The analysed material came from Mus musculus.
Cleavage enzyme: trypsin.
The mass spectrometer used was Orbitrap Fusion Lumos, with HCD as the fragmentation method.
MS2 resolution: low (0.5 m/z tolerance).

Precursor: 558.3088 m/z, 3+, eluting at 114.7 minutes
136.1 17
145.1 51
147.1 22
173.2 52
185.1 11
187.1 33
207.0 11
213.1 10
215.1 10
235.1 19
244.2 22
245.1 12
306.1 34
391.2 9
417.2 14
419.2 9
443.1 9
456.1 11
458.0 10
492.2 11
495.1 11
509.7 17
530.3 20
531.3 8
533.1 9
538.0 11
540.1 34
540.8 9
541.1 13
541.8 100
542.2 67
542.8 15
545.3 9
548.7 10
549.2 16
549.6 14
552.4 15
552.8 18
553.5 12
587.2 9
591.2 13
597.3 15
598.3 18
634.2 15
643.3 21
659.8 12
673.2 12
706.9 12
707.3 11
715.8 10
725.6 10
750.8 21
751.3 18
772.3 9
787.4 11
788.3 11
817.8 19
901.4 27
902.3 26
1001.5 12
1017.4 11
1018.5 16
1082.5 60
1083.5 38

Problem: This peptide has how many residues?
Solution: Residues: 15.

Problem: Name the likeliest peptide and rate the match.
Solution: TAAYAIPM(ox)LQSLLHK
Conf.: firm

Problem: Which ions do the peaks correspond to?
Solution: y1 147.1; y5 597.3; y6 725.6; y9 1082.5; y9 2+ 541.8; y10 2+ 598.3; y11 2+ 634.2; y12 2+ 715.8; y13 2+ 750.8; b2 173.2; b3 244.2; b6 591.2; a2 145.1; precursor-H2O 3+ 552.4; Imm-Y 136.1; y9 M+1 1083.5

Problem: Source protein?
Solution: Probable ATP-dependent RNA helicase DDX56 (Ddx56, Q9D0R4), residues 58 to 72.

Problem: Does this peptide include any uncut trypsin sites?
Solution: The peptide contains none.